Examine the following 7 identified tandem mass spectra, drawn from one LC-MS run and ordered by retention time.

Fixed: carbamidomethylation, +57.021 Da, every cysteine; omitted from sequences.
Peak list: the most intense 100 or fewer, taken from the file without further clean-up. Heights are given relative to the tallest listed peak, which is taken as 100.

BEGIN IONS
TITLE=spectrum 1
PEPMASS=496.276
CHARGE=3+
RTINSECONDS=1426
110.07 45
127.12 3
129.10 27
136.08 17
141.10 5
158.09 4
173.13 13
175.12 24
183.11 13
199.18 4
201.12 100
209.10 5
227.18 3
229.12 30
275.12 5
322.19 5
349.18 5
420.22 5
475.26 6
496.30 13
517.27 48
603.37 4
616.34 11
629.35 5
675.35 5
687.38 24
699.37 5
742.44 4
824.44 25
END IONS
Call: DLILAHHAVPASSR [high, 99%]
Marked peaks: y1 at 175.12, y3 at 349.18, y4 at 420.22, y5 at 517.27, y6 at 616.34, y7 at 687.38, y8 at 824.44, b2 at 229.12, y1-NH3 at 158.09, a2 at 201.12, LI-CO internal at 199.18, AH internal at 209.10, LI internal at 227.18, LAH internal at 322.19, H immonium at 110.07

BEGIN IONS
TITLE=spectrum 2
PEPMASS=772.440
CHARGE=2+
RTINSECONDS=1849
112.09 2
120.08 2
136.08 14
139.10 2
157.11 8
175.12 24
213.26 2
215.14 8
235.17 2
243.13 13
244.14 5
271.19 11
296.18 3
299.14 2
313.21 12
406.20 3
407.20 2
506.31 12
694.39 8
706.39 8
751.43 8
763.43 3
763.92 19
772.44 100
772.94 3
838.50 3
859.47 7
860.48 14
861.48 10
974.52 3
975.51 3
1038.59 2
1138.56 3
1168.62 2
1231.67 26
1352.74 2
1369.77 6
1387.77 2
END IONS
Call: RRPVVTEAEFLAR [fairly high, 90%]
Marked peaks: y1 at 175.12, y4 at 506.31, y6 at 706.39, y11 at 1231.67, y12 at 1387.77, y12 2+ at 694.39, b2 at 313.21, b7 at 838.50, b12 at 1369.77, y1-H2O at 157.11, b2-NH3 at 296.18, b10-NH3 at 1168.62, b12-NH3 at 1352.74, prec-H2O 2+ at 763.43, prec-NH3 2+ at 763.92, prec 2+ at 772.44, R-NH3 immonium at 112.09, F immonium at 120.08, prec 2+ isotope at 772.94

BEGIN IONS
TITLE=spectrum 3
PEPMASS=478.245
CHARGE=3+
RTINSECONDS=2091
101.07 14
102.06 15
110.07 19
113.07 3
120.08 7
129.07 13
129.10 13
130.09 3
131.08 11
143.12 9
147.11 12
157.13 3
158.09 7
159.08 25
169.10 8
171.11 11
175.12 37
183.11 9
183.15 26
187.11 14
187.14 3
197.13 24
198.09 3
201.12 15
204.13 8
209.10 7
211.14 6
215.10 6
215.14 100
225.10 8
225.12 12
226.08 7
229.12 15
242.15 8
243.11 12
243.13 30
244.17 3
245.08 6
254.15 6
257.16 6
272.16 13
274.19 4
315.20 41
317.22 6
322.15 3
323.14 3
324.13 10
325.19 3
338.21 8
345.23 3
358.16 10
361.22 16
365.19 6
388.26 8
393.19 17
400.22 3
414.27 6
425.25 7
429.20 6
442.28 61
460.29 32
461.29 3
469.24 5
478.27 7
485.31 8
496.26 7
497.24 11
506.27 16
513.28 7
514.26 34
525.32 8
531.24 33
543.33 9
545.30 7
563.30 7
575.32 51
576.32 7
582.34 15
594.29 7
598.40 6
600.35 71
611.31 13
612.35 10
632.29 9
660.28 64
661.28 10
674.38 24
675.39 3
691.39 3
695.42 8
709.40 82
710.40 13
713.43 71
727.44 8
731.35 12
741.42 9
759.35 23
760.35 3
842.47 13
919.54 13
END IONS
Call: RMGADEVVDVSVR [high, 99%]
Marked peaks: y1 at 175.12, y2 at 274.19, y3 at 361.22, y4 at 460.29, y5 at 575.32, y6 at 674.38, b5 at 531.24, b6 at 660.28, b7 at 759.35, y1-NH3 at 158.09, y2-NH3 at 257.16, y4-H2O at 442.28, a6 at 632.29, a7 at 731.35, E immonium at 102.06, y4 isotope at 461.29, y5 isotope at 576.32, b6 isotope at 661.28, b7 isotope at 760.35
Further peaks fit a co-eluting peptide: TGLQNPLPSHALGK, charge 3, m/z 478.27; its peaks: y1 at 147.11, b2 at 159.08, y2 at 204.13, b3 at 272.16, y3 at 317.22, y4 at 388.26, b4 at 400.22, b5 at 514.26, y5 at 525.32, b6 at 611.31, y6 at 612.35, y7 at 709.40, y9 at 919.54

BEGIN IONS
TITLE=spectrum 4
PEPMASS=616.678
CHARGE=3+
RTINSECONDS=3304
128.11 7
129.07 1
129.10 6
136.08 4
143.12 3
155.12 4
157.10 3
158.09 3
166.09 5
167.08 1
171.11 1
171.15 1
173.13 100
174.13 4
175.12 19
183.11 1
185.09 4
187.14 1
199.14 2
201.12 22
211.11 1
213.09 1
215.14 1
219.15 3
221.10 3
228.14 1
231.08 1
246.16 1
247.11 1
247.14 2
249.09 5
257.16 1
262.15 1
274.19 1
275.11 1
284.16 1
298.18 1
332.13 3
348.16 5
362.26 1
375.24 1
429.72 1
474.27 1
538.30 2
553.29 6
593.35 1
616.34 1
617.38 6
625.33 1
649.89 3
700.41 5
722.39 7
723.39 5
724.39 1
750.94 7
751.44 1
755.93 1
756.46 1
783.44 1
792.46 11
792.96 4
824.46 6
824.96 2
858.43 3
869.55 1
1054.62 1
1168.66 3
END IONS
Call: TVM[+15.9949]TTLNGQLRPVFVR [fairly high, 90%]
Marked peaks: y1 at 175.12, y2 at 274.19, y10 2+ at 593.35, y11 2+ at 649.89, y12 2+ at 700.41, y13 2+ at 750.94, y14 2+ at 824.46, b2 at 201.12, b3 at 348.16, y1-NH3 at 158.09, y2-NH3 at 257.16, y6-NH3 at 756.46, y7-NH3 at 869.55, y9-NH3 at 1054.62, y10-NH3 at 1168.66, y14-CH4SO 2+ at 792.46, b2-H2O at 183.11, b3-CH4SO at 284.16, a2 at 173.13, TL-CO internal at 187.14, TL internal at 215.14, VF-CO internal at 219.15, M[+15.9949]T-CO internal at 221.10, LN internal at 228.14, M[+15.9949]T-H2O internal at 231.08, VM[+15.9949] internal at 247.11, VF internal at 247.14, M[+15.9949]T internal at 249.09, a2 isotope at 174.13, y13 2+ isotope at 751.44, y14-CH4SO 2+ isotope at 792.96, y14 2+ isotope at 824.96

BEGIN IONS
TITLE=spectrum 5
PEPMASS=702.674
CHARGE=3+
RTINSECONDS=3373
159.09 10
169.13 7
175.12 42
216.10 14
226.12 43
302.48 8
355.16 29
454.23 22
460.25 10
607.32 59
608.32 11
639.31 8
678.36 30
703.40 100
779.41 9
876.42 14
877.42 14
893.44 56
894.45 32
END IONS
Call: GTPQEVANETSVNTAFGVER [fairly high, 90%]
Marked peaks: y1 at 175.12, y4 at 460.25, y5 at 607.32, y6 at 678.36, y7 at 779.41, y8 at 893.44, y8-NH3 at 876.42, NT internal at 216.10, PQ internal at 226.12, PQE internal at 355.16, PQEV internal at 454.23, PQEVAN internal at 639.31, y5 isotope at 608.32, y8-NH3 isotope at 877.42

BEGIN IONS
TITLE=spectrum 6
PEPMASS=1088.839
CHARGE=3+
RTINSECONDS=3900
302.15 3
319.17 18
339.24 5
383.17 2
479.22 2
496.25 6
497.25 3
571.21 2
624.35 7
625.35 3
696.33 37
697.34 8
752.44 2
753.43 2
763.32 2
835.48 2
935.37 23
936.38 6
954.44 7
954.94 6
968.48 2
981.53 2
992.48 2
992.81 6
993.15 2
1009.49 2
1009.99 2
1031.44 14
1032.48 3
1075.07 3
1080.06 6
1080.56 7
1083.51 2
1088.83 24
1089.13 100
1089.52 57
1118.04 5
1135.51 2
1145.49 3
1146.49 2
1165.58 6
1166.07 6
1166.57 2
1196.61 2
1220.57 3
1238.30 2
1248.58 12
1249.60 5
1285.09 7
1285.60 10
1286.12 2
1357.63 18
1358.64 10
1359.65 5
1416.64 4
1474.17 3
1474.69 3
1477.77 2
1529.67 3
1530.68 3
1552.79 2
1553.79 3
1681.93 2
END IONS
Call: SSDSETRGDVTLPAYRGDIVNGYDFTEGSR [fairly high, 90%]
Marked peaks: y3 at 319.17, y6 at 696.33, y9 at 1031.44, y10 at 1145.49, y12 at 1357.63, y14 at 1529.67, y21 2+ at 1165.58, y27 3+ at 992.48, b7 at 763.32, b9 at 935.37, b12 at 1248.58, b14 at 1416.64, b18 2+ at 954.44, b24 2+ at 1285.09, y3-NH3 at 302.15, a12 at 1220.57, y6 isotope at 697.34, b18 2+ isotope at 954.94, y27 3+ isotope at 992.81, y27 3+ 2nd isotope at 993.15, y10 isotope at 1146.49, y21 2+ isotope at 1166.07, y21 2+ 2nd isotope at 1166.57, b24 2+ isotope at 1285.60, y12 isotope at 1358.64, y12 2nd isotope at 1359.65, y14 isotope at 1530.68

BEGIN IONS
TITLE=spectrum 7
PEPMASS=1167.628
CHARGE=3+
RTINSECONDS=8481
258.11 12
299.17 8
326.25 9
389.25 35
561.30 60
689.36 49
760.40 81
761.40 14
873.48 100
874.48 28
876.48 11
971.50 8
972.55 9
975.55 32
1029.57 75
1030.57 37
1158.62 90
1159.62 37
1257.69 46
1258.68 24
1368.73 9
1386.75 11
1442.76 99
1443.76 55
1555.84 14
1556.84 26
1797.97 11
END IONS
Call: LIVSTYQAVSGSGLAGAQELLGQVEGVLAQGDTLR [fairly high, 90%]
Marked peaks: y3 at 389.25, y5 at 561.30, y6 at 689.36, y7 at 760.40, y8 at 873.48, y9 at 972.55, y10 at 1029.57, y11 at 1158.62, y12 at 1257.69, y14 at 1442.76, y15 at 1555.84, y17 at 1797.97, b3 at 326.25, b8 at 876.48, b9 at 975.55, y13-NH3 at 1368.73, QE internal at 258.11, QAV internal at 299.17, y7 isotope at 761.40, y8 isotope at 874.48, y10 isotope at 1030.57, y11 isotope at 1159.62, y14 isotope at 1443.76, y15 isotope at 1556.84

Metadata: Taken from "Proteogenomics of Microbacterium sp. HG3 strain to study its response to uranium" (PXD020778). The biological material was derived from Microbacterium sp. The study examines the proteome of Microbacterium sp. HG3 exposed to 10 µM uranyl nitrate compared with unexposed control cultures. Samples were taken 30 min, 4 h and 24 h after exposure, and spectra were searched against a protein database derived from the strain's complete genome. Sample conditions: strain: HG3. Proteolysis: trypsin. Instrument used: Q Exactive HF.